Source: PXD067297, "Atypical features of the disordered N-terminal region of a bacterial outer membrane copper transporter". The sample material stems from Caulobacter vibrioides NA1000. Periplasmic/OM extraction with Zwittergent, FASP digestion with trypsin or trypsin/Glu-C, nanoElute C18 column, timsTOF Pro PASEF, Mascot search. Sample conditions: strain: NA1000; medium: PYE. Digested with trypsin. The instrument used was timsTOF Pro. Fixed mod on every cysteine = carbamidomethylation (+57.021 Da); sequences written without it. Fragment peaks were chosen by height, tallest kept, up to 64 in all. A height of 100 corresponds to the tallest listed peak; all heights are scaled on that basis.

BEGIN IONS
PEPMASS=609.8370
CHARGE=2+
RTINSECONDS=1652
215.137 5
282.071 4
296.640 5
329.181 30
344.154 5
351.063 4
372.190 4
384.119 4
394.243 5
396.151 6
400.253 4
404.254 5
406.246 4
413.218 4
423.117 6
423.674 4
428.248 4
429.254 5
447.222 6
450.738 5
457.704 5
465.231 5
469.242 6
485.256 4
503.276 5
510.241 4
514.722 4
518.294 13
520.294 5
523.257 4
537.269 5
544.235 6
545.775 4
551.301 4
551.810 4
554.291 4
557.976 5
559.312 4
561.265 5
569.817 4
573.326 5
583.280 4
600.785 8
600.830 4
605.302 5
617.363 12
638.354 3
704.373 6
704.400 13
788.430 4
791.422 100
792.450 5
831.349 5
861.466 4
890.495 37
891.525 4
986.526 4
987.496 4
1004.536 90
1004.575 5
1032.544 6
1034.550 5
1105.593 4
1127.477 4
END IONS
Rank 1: TINVSSVNLGSK - very strong, 99%
Modified residues: none; Calculated monoisotopic mass: 1217.6616 Da; Precursor mass error: -1.7 ppm; Bond coverage: 8 of 11; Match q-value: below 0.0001; Source protein: Autotransporter protein (CCNA_00290, A0A0H3C5K7); Location: 622-633; Neutral mass: 1217.659 Da
Peak annotations: 791.422: y8, 1004.536: y10, 890.495: y9, 329.181: b3, 518.294: y5, 704.400: y7, 617.363: y6, 404.254: y4, 215.137: b2, 372.190: int NLGS, 600.830: precursor-H2O^2+, 428.248: b4, 559.312: y11^2+, 986.526: y10-H2O, 987.496: y10-NH3, 400.253: a4